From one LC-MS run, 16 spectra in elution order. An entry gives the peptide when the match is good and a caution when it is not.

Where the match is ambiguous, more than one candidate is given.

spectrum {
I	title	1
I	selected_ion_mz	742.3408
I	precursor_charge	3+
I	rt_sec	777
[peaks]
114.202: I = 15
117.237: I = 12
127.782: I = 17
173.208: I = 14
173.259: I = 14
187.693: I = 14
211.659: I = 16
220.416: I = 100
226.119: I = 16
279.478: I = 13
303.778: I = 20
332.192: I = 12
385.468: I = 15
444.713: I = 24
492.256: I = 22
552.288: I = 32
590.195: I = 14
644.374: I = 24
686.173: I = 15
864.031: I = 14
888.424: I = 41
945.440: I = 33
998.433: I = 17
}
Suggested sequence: RGPP(+15.99)GAP(+15.99)GEM(+15.99)GPQGPP(+15.99)GEP(+15.99)GFR (0.35)
Peak labels: 888.42 y(8) | 945.44 y(9) | 552.29 b(6) | 444.71 y(8)(2+) | 492.26 y(4) | 998.43 b(10)

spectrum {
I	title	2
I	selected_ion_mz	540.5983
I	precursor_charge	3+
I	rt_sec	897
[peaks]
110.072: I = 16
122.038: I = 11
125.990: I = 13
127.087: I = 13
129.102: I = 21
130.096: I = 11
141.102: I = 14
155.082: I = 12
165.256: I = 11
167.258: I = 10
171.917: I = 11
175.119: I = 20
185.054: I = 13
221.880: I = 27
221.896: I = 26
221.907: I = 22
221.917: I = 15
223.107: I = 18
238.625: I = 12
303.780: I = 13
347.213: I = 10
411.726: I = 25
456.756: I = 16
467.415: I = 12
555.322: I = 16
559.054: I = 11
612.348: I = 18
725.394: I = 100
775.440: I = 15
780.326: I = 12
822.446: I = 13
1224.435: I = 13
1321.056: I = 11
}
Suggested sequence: GPNGEAGSAGPP(+15.99)GPP(+15.99)GLR (0.35)
Peak labels: 725.39 y(7) | 411.73 y(8)(2+) | 175.12 y(1) | 612.35 y(6) | 555.32 y(5) | 127.09 a(2) | 822.45 y(8) | 780.33 b(10)-H2O | 155.08 b(2)

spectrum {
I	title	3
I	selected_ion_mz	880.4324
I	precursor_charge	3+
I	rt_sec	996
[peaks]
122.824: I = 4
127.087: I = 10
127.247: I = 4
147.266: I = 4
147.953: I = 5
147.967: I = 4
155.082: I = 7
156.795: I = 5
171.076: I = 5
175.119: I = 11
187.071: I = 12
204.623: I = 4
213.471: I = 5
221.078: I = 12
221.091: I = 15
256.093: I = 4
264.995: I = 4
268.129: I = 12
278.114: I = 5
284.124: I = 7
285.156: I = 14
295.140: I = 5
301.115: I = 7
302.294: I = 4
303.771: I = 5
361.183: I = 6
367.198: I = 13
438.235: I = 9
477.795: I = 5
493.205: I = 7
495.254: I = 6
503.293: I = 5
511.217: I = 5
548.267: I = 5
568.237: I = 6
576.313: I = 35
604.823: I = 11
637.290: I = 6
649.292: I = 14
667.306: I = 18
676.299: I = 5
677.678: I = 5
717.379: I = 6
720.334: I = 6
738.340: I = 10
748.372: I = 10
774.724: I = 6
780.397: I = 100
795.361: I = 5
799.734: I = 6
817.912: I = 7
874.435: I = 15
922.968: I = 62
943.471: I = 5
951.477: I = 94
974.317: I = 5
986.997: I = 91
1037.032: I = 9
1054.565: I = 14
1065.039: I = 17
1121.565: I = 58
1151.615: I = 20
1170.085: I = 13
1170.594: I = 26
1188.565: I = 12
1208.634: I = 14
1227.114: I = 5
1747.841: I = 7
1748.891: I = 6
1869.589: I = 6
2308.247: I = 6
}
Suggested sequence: GPPGE(+14.02)SGAAGPTGPIGSRGPSGPPGPDGNK (0.35)
Peak labels: 951.48 y(21)(2+) | 987.00 y(22)(2+) | 922.97 y(20)(2+) | 667.31 b(8) | 874.44 y(19)(2+) | 649.29 b(8)-H2O | 127.09 a(2) | 738.34 b(9) | 155.08 b(2) | 720.33 b(9)-H2O | 795.36 b(10)

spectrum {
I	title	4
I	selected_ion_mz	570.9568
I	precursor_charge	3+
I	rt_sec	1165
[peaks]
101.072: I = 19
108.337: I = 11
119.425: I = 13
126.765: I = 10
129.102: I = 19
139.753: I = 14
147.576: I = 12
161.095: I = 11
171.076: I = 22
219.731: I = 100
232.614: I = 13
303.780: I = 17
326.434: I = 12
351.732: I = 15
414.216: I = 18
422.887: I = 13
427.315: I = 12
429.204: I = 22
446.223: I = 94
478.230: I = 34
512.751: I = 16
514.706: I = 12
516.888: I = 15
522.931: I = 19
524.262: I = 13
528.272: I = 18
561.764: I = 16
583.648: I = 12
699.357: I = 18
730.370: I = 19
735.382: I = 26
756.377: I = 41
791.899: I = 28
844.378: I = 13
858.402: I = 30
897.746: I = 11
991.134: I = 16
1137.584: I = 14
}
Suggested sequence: GAP(+15.99)GFRGPAGPNGIP(+15.99)GEK (0.40)
Peak labels: 446.22 y(4) | 756.38 b(8) | 791.90 y(16)(2+) | 735.38 y(15)(2+) | 101.07 a(2) | 730.37 y(7) | 129.10 y(1)-H2O | 528.27 y(16)(3+) | 414.22 b(9)(2+)

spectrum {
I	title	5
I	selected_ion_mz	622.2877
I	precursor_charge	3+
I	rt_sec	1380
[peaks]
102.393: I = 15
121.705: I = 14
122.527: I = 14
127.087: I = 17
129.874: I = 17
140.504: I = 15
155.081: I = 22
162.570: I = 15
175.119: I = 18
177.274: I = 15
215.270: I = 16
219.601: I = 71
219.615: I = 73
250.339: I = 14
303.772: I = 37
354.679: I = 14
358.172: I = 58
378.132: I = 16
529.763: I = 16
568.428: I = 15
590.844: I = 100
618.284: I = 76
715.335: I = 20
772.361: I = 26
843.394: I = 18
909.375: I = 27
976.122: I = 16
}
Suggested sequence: GPP(+15.99)GP(+15.99)M(+15.99)GPP(+15.99)GLAGPP(+15.99)GESGR (0.15); or GPP(+15.99)GPM(+15.99)GP(+15.99)P(+15.99)GLAGPP(+15.99)GESGR (0.15); or GPP(+15.99)GP(+15.99)MGP(+15.99)P(+15.99)GLAGPP(+15.99)GESGR (0.05)
The fragments leave the site open.
Peak labels (best match): 618.28 y(6) | 358.17 y(7)(2+) | 909.38 b(10) | 772.36 y(8) | 155.08 b(2) | 715.34 y(7) | 843.39 y(9) | 175.12 y(1) | 127.09 a(2)

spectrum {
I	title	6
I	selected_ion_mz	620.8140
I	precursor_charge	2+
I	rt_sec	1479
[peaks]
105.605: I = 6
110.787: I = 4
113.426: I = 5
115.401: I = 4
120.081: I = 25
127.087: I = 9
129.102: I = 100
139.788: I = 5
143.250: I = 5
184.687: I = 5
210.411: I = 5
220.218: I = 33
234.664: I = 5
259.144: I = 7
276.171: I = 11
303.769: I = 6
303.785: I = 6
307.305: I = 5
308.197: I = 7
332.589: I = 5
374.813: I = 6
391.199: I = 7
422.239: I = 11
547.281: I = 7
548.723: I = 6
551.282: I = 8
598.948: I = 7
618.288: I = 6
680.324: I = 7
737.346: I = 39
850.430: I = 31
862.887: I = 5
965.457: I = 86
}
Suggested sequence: none found

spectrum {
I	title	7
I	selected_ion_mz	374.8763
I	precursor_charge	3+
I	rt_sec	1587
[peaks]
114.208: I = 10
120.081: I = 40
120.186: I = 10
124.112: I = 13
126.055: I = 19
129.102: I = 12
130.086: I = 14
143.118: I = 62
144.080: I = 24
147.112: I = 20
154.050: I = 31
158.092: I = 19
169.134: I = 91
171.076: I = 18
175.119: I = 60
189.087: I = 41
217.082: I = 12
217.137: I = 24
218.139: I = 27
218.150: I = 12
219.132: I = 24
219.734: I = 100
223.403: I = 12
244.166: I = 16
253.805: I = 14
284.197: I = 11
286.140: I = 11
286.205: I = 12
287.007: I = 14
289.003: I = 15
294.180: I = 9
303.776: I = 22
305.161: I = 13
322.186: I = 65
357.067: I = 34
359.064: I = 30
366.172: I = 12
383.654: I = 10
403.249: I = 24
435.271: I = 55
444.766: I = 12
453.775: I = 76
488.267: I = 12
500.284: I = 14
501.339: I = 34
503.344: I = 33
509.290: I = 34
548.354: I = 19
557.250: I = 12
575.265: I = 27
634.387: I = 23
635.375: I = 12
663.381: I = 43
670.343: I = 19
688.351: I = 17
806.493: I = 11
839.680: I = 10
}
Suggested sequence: SETK(+14.02)DLLFR (0.90)
Peak labels: 453.78 y(7)(2+) | 322.19 y(2) | 175.12 y(1) | 435.27 y(3) | 663.38 y(5) | 189.09 a(2) | 120.08 imm(F) | 509.29 y(8)-H2O(2+) | 218.14 y(3)(2+) | 575.27 b(5) | 403.25 y(6)(2+) | 158.09 y(1)-NH3 | 548.35 y(4) | 670.34 b(6)-H2O | 688.35 b(6) | 244.17 internal TK(+14.02) | 305.16 y(2)-NH3 | 557.25 b(5)-H2O | 217.08 b(2) | 444.77 y(7)-H2O(2+)

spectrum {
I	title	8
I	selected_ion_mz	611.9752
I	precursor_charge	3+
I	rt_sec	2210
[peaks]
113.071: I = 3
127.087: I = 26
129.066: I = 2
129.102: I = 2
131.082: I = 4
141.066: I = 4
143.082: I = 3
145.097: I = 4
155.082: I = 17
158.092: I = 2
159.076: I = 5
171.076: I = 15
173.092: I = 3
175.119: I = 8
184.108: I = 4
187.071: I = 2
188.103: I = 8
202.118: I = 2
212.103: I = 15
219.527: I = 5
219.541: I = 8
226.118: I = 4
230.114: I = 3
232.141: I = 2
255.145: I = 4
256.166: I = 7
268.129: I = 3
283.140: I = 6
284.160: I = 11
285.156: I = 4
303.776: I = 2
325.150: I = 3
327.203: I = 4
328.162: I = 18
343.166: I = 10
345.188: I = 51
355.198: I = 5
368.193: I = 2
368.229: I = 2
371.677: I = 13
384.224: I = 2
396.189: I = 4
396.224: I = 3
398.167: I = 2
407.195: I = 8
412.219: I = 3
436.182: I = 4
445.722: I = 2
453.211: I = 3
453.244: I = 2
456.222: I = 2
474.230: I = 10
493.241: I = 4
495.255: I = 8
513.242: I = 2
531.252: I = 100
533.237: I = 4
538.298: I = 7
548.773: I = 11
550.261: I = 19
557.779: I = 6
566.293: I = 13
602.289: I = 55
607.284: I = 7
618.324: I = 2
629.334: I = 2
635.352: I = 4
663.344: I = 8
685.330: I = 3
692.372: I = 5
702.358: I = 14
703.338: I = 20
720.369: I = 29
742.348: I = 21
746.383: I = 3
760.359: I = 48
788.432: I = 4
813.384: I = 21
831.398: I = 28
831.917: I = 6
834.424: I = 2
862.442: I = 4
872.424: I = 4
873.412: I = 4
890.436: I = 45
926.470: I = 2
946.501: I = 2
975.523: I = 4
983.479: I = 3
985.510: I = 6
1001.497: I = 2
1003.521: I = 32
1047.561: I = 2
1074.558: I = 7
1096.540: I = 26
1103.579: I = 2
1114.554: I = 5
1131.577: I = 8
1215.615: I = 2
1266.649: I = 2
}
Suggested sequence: GPP(+15.99)GPQGLP(+15.99)GLAGTAGEP(+15.99)GR (0.70)
Peak labels: 531.25 y(5) | 602.29 y(6) | 345.19 y(3) | 760.36 y(8) | 890.44 b(10) | 1003.52 b(11) | 720.37 b(8) | 831.40 y(9) | 127.09 a(2) | 1096.54 y(12)-H2O | 813.38 y(9)-H2O | 742.35 y(8)-H2O | 703.34 y(7) | 550.26 b(6) | 328.16 y(3)-NH3 | 155.08 b(2) | 212.10 internal AGT-H2O | 171.08 internal P(+15.99)G | 702.36 b(8)-H2O | 566.29 internal P(+15.99)GPQGL | 371.68 y(8)-H2O(2+) | 548.77 y(12)-H2O(2+) | 284.16 internal GLP(+15.99) | 343.17 y(7)-H2O(2+) | 474.23 y(4) | 175.12 y(1) | 407.20 y(9)-H2O(2+) | 1131.58 b(13) | 1074.56 b(12) | 607.28 b(7) | 283.14 internal GPQ | 557.78 y(12)(2+) | 985.51 b(11)-H2O | 355.20 internal P(+15.99)GLA | 1114.55 y(12) | 159.08 internal GT | 692.37 a(8) | 493.24 internal PP(+15.99)GPQ | 396.19 internal P(+15.99)GPQ | 145.10 internal TA-CO | 533.24 b(6)-NH3 | 873.41 b(10)-NH3 | 226.12 internal PQ | 131.08 internal GT-CO | 141.07 internal GT-H2O | 872.42 b(10)-H2O | 862.44 a(10) | 975.52 a(11) | 268.13 b(3) | 396.22 internal PQGL | 143.08 internal P(+15.99)G-CO | 412.22 internal QGLP(+15.99) | 325.15 b(4) | 453.21 internal P(+15.99)GPQG | 173.09 internal TA | 746.38 y(16)-H2O(2+) | 230.11 internal AGT | 685.33 y(7)-H2O | 158.09 y(1)-NH3 | 1266.65 y(14)-H2O | 187.07 internal GE | 129.07 internal AG | 1001.50 y(11) | 926.47 y(10)-H2O | 456.22 y(4)-H2O | 1103.58 a(13) | 232.14 y(2) | 513.24 y(5)-H2O

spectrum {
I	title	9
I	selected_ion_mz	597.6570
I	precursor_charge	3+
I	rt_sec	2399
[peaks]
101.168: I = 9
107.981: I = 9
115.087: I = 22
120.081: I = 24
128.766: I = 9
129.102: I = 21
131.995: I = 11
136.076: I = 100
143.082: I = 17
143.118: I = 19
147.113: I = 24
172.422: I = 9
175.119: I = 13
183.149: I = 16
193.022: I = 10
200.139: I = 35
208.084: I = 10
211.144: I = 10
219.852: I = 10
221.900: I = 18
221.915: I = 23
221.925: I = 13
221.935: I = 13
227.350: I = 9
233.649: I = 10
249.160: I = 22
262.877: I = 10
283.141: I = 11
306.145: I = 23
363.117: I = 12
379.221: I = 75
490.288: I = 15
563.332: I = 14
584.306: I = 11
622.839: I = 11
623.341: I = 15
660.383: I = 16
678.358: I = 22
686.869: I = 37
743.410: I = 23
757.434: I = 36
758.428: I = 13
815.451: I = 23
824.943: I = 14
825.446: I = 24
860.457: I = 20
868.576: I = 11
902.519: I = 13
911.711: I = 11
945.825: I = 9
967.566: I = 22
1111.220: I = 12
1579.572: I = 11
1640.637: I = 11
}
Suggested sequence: AAYLQETGK(+14.02)PLDETLK (0.75); or AAYLQE(+14.02)TGKPLDETLK (0.15)
The fragments leave the site open.
Peak labels (best match): 136.08 imm(Y) | 686.87 y(12)(2+) | 825.45 y(14)(2+) M+1 | 147.11 y(1) | 743.41 y(13)(2+) | 815.45 y(7) | 306.15 b(3) | 678.36 y(12)-NH3(2+) | 115.09 a(2) | 129.10 y(1)-H2O | 860.46 y(15)(2+) | 143.08 b(2) | 623.34 y(11)(2+) M+1 | 490.29 y(4) | 824.94 y(14)(2+) | 622.84 y(11)(2+)

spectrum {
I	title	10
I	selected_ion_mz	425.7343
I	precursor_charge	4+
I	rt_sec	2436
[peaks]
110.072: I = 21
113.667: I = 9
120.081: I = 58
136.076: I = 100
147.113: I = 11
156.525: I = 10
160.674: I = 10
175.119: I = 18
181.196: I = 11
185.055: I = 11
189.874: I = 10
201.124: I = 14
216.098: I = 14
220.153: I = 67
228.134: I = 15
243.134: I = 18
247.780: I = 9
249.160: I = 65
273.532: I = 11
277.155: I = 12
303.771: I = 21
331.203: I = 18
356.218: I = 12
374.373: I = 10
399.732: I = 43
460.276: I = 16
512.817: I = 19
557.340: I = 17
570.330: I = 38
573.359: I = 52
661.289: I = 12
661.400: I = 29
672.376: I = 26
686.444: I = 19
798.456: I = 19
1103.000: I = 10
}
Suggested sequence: INEGFDLLHSGK(+14.02)SIR (0.85)
Peak labels: 120.08 imm(F) | 399.73 y(7)(2+) | 570.33 y(10)(2+) | 661.40 y(6) | 672.38 y(12)(2+) | 110.07 imm(H) | 512.82 y(9)(2+) | 798.46 y(7) | 175.12 y(1) | 331.20 y(6)(2+) | 557.34 y(5)-NH3 | 228.13 b(2)

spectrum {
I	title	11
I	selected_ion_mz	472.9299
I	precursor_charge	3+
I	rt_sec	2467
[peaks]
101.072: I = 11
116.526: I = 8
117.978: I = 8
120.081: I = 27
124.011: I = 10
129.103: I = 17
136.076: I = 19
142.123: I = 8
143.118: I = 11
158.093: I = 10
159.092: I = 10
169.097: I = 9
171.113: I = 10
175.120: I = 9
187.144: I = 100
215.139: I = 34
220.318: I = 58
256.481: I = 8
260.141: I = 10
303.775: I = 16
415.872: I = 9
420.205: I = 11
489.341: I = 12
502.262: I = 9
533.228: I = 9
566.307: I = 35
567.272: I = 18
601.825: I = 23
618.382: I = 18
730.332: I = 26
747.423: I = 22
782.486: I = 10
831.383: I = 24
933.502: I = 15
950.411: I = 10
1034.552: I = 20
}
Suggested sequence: TLAPTWEELSK(+14.02)K (0.80); or TLAPTWEELSKK(+14.02) (0.05)
The fragments leave the site open.
Peak labels (best match): 187.14 a(2) | 566.31 y(9)(2+) | 215.14 b(2) | 601.83 y(10)(2+) | 747.42 y(6) | 1034.55 y(8) | 618.38 y(5) | 129.10 y(1)-H2O | 933.50 y(7) | 489.34 y(4) | 159.09 imm(W) | 169.10 internal AP

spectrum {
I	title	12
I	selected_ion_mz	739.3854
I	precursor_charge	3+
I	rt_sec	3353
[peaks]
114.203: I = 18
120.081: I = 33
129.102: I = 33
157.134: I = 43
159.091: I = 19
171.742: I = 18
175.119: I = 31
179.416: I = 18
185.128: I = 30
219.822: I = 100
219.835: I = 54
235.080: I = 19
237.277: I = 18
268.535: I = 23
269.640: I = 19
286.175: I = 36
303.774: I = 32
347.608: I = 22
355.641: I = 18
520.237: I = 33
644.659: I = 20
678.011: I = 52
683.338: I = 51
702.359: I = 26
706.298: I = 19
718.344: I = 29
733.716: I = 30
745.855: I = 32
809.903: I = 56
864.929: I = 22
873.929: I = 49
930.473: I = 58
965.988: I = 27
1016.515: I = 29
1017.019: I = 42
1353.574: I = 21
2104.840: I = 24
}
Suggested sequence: no confident match

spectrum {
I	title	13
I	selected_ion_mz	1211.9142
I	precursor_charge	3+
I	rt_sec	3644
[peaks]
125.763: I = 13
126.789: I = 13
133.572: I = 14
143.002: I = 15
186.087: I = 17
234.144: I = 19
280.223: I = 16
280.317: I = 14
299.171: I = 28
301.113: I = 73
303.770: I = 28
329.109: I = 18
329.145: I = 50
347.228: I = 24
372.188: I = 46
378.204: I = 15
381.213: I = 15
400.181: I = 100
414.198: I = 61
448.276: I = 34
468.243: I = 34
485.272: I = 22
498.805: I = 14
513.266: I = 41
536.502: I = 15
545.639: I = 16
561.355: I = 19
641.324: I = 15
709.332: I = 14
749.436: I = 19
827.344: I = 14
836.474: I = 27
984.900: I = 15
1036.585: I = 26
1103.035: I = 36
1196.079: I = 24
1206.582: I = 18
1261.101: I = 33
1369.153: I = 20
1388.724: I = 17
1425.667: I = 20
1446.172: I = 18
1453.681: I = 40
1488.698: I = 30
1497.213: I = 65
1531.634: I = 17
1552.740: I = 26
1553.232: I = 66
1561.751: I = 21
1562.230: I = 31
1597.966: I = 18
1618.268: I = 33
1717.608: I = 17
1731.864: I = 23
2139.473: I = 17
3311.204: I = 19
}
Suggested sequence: VDNALQSGNSQESVTEQDSK(+14.02)DSTYSLSSTLTLSK (0.25); or VDNALQSGNSQESVTE(+14.02)QDSKDSTYSLSSTLTLSK (0.05)
The fragments leave the site open.
Peak labels (best match): 400.18 b(4) | 301.11 internal DNA | 1497.21 y(28)(2+) | 414.20 internal DNAL | 329.15 b(3) | 372.19 a(4) | 513.27 b(5) | 1453.68 y(27)(2+) | 1103.04 y(20)(2+) | 448.28 y(4) | 1488.70 y(28)-NH3(2+) | 299.17 internal NAL | 836.47 y(8) | 1036.59 y(10) | 347.23 y(3) | 1196.08 y(22)(2+) | 485.27 a(5) | 561.36 y(5) | 234.14 y(2) | 749.44 y(7) | 641.32 b(6)

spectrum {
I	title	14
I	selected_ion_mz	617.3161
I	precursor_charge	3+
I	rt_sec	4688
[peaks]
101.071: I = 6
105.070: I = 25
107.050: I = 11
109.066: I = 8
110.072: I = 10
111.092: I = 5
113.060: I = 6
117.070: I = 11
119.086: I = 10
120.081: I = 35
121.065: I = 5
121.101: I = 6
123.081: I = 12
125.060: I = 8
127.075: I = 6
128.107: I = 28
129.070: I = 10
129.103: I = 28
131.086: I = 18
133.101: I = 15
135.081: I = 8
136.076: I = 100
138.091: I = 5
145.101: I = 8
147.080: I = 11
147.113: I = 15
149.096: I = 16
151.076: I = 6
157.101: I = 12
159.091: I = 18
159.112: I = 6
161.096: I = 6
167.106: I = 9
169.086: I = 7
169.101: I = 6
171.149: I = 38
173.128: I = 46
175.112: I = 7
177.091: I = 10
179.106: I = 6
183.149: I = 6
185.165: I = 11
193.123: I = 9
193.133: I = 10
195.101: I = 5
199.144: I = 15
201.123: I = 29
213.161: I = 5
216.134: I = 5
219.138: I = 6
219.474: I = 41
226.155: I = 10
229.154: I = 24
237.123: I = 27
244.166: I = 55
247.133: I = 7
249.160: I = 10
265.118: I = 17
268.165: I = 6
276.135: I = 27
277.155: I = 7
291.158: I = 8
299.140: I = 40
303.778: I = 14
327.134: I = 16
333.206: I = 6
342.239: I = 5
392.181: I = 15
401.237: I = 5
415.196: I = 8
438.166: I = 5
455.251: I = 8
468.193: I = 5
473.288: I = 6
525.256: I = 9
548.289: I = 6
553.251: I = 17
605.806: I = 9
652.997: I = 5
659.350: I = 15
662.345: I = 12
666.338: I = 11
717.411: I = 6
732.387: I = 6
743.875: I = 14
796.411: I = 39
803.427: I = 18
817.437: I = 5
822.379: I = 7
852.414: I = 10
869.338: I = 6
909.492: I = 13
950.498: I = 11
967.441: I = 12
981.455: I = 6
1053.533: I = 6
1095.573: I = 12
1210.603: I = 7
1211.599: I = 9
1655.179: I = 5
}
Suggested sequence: VTYYLDWIHH(+15.99)YVPK (0.70)
Peak labels: 136.08 imm(Y) | 244.17 y(2) | 173.13 a(2) | 796.41 y(6) | 201.12 b(2) | 129.10 y(1)-H2O | 159.09 imm(W) | 553.25 internal HH(+15.99)YV | 147.11 y(1) | 392.18 internal YLD | 659.35 y(5) | 743.88 y(11)(2+) | 909.49 y(7) | 1095.57 y(8) | 662.35 y(10)(2+) | 852.41 b(13)(2+) | 226.16 y(2)-H2O | 110.07 imm(H) | 605.81 y(9)(2+) | 1211.60 y(9) M+1 | 455.25 y(7)(2+) | 415.20 internal LDW | 1210.60 y(9) | 548.29 y(8)(2+)

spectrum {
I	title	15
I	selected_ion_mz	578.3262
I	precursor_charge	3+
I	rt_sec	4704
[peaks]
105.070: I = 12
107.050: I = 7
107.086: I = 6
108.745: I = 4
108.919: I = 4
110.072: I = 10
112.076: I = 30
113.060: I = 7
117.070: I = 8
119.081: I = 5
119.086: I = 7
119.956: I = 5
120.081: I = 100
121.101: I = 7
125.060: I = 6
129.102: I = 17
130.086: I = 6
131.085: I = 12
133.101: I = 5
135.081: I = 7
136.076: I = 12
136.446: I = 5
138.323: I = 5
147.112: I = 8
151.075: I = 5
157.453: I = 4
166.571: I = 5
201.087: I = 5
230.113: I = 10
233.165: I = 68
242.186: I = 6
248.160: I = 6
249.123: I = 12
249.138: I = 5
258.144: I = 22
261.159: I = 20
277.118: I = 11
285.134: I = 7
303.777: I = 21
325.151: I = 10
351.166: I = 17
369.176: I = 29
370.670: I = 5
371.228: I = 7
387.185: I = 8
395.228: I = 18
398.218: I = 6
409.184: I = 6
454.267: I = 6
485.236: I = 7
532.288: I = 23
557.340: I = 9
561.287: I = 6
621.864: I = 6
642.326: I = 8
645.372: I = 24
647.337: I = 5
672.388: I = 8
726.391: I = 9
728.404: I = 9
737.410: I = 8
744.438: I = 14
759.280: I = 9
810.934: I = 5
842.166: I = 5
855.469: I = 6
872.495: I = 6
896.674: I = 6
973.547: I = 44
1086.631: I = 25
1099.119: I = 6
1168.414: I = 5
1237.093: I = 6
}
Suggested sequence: LFETK(+27.99)ITQVLHFTK (0.90)
Peak labels: 120.08 imm(F) | 233.17 a(2) | 973.55 y(8) | 369.18 internal ETK(+27.99)-H2O | 1086.63 y(9) | 645.37 y(5) | 532.29 y(4) | 258.14 internal TK(+27.99) | 261.16 b(2) | 395.23 y(3) | 129.10 y(1)-H2O | 744.44 y(6) | 249.12 internal FT | 277.12 internal FE | 110.07 imm(H) | 230.11 internal TQ | 387.19 internal ETK(+27.99) | 147.11 y(1) | 672.39 y(11)(2+) | 285.13 internal HF | 371.23 internal TK(+27.99)I | 248.16 y(2) | 872.50 y(7) | 621.86 y(10)(2+) | 855.47 y(7)-NH3 | 130.09 y(1)-NH3 | 398.22 internal LHF | 647.34 b(5)

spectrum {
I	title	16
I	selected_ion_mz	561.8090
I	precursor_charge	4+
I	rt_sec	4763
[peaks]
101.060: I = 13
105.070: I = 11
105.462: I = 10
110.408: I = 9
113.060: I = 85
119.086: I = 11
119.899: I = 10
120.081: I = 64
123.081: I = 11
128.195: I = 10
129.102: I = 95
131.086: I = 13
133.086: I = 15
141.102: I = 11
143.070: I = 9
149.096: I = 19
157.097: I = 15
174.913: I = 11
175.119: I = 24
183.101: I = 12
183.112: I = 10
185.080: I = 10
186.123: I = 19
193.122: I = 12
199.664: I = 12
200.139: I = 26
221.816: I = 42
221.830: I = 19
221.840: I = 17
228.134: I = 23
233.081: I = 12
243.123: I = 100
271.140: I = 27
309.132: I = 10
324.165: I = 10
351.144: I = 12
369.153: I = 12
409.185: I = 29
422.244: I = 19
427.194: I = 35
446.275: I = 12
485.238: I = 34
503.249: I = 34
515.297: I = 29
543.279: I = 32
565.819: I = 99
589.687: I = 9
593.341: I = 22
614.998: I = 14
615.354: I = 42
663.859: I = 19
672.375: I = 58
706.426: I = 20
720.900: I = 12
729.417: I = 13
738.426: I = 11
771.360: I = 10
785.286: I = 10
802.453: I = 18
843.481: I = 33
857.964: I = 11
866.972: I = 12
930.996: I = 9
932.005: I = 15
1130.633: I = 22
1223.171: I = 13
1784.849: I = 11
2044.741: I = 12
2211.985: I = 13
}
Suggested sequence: GVNLQEFLNVTSVHLFK(+14.02)ER (0.75); or GVNLQEFLNVTSVHLFKE(+14.02)R (0.15)
The fragments leave the site open.
Peak labels (best match): 565.82 y(9)(2+) | 129.10 a(2) | 120.08 imm(F) | 672.38 y(11)(2+) | 615.35 y(10)(2+) | 485.24 internal NLQE | 843.48 y(6) | 515.30 y(8)(2+) | 271.14 b(3) | 200.14 internal NL-CO | 175.12 y(1) | 228.13 internal NL | 593.34 y(4) | 1130.63 y(9) | 706.43 y(5) | 422.24 y(6)(2+) | 663.86 y(11)-NH3(2+) | 802.45 y(13)(2+) | 157.10 b(2) | 866.97 y(14)(2+) | 446.28 y(3) | 857.96 y(14)-H2O(2+) | 771.36 b(7)-NH3 | 324.17 internal SVH | 931.00 y(15)(2+)

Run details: Source organism: Homo sapiens. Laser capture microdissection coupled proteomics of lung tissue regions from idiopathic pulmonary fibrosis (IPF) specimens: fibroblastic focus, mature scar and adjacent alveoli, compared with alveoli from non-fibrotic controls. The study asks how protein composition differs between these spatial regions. Experimental condition: material: lung tissue, laser capture microdissected; clinical group: idiopathic pulmonary fibrosis. Digestion: trypsin. Instrument: Q Exactive HF; fragmentation: HCD.